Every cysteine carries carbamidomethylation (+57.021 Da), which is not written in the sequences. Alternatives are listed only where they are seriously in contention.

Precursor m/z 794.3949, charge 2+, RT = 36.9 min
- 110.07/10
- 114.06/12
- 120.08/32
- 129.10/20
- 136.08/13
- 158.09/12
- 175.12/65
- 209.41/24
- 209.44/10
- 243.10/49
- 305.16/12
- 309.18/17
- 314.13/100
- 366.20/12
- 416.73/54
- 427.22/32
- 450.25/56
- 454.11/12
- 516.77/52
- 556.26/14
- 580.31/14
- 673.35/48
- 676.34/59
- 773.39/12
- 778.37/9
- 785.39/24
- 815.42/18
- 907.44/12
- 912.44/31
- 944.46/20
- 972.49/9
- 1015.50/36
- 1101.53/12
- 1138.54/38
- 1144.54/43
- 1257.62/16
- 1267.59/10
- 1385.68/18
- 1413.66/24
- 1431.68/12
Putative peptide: (ac)-AEALEAERPEGAFR - almost certain
Calculated monoisotopic mass: 1586.7689 Da
Intensity explained: 79%
Backbone bonds with an ion: 9 of 13
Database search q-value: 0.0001
Protein: Signal recognition particle subunit SRP68 (TGGT1_258070, S7UYW4)
Residues: 2-15
Measured neutral mass: 1586.775 Da
Assignments: 175.12 [y1], 450.25 [y4], 676.34 [y6], 416.73 [y7^2], 516.77 [y9^2], 673.35 [y12^2], 114.06 [b1], 243.10 [b2], 314.13 [b3], 427.22 [b4], 556.26 [b5], 912.44 [b8], 1138.54 [b10], 1413.66 [b13], 158.09 [y1-NH3], 305.16 [y2-NH3], 815.42 [y7-NH3], 944.46 [y8-NH3], 1015.50 [y9-NH3], 1144.54 [y10-NH3], 1257.62 [y11-NH3], 785.39 [parent-H2O^2], 120.08 [Imm-F]

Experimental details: Sample from Toxoplasma gondii GT1. The study characterises Daughter Cell Scaffold proteins (DCS1, DCS2, PP2A-B2/DCS3) needed for cytokinetic abscission in Toxoplasma gondii tachyzoites. HA-tagged auxin-degradable strains and the parental Tir1 strain were used in anti-HA co-immunoprecipitations, with input and bound fractions analysed by mass spectrometry to find interacting partners. Sample details: material: tachyzoites. Cleavage enzyme: trypsin. The mass spectrometer was Q Exactive.